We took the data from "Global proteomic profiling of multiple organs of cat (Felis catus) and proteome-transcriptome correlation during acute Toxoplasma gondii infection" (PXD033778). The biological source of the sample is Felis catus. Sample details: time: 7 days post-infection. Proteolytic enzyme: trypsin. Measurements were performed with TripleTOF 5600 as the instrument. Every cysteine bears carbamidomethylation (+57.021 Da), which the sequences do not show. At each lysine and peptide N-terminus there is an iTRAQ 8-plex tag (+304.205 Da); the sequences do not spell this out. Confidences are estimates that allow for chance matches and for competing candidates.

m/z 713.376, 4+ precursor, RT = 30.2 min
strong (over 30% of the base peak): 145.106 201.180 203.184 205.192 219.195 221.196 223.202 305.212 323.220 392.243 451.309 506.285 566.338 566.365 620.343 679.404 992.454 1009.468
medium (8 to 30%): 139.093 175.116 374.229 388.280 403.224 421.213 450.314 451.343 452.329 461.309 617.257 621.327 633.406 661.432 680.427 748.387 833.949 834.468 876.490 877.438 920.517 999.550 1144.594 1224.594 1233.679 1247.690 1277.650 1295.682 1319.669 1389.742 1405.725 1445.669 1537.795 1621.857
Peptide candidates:
1. SNNQEDKIEFDNELDK	90%
Chemical formula: C101[13C]21H196N31[15N]3O43
Calculated monoisotopic mass: 2849.4811 Da
Explained intensity: 28%
Bonds covered: 7 of 15
Protein's organism: Felis catus
Measured neutral mass: 2849.475 Da
Fragment assignments: {"305.21": "intact tag", "392.24": "b1", "506.29": "b2", "566.34": "y2", "620.34": "y10^3", "661.43": "y3-H2O", "748.39": "b4", "833.95": "b9^2", "877.44": "b5", "992.45": "b6"}